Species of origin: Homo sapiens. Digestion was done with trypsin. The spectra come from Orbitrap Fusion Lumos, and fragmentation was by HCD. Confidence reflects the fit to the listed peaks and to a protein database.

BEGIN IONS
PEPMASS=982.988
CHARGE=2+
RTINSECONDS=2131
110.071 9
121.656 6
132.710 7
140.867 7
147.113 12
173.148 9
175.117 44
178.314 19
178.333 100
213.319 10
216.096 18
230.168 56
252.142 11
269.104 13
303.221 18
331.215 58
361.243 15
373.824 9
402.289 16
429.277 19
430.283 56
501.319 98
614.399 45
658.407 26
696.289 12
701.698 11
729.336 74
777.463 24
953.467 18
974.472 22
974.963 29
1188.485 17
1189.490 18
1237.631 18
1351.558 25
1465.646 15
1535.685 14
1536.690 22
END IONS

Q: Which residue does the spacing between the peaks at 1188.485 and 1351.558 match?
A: The observed gap, 163.073, agrees with the residue mass of tyrosine (Y), 163.063.

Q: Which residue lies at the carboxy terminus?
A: Arginine, symbol R.

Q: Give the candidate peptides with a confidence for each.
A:
* (tmt)-TVAIYSEQDTGQMHR - firm

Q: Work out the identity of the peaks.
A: 110.071 [Imm-H] | 175.117 [y1] | 230.168 [intact tag] | 269.104 [internal MH] | 303.221 [a1] | 331.215 [b1] | 402.289 [a2] | 430.283 [b2] | 501.319 [b3] | 614.399 [b4] | 729.336 [y6] | 777.463 [b5] | 974.472 [prec-NH3^2] | 1188.485 [y10] | 1189.490 [y10 iso1] | 1351.558 [y11] | 1535.685 [y13] | 1536.690 [y13 iso1]